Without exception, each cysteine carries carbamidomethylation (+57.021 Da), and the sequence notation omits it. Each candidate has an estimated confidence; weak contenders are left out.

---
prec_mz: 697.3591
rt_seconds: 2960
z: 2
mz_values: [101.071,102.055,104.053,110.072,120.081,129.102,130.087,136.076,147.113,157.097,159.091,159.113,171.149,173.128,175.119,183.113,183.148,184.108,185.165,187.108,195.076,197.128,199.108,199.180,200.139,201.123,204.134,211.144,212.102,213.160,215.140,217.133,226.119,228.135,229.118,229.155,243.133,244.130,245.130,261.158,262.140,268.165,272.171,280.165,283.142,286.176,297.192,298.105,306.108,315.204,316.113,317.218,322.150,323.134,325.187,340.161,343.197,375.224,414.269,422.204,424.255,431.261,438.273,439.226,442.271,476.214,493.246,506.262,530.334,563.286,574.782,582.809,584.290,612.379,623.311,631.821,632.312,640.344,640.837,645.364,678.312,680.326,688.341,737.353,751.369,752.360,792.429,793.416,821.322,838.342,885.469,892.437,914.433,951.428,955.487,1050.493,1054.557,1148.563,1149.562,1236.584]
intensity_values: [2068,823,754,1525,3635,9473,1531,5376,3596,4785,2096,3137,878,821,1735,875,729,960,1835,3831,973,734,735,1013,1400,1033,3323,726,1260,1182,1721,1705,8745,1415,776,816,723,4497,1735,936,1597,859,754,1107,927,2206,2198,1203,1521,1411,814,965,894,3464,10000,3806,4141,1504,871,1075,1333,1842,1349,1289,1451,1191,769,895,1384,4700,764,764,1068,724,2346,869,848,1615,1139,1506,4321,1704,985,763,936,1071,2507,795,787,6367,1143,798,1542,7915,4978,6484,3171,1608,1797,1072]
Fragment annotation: Imm-Q (101.071), Imm-F (120.081), y1-H2O (129.102), y1-NH3 (130.087), Imm-Y (136.076), y1 (147.113), a2 (184.108), y2-NH3 (187.108), b2-NH3 (195.076), y2 (204.134), b2 (212.102), y3 (317.218), b3-H2O (322.150), b3-NH3 (323.134), internal PQV (325.187), b3 (340.161), b4-NH3 (422.204), y4 (431.261), b4 (439.226), internal FDVN (476.214), y5 (530.334), y10-H2O 2+ (582.809), y11-NH3 2+ (631.821), y11 2+ (640.344), y6 (645.364), y7 (792.429), y8 (955.487), y9 (1054.557)
Best match: NPQVYFDVNIGK
How sure: 0.99
Mods: none
Error: -0.1 ppm
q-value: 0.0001
Protein match: Peptidyl-prolyl cis-trans isomerase E (PSYICH_LOCUS8546, A0A9P0GB03)
Organism: Psylliodes chrysocephalus
Order taken from the database: none

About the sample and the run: Sample species: Psylliodes chrysocephalus. Experimental condition: material: whole body, adult females (pool of 4). Peptides were produced with trypsin as the protease. Recorded with HCD fragmentation (instrument: Q Exactive).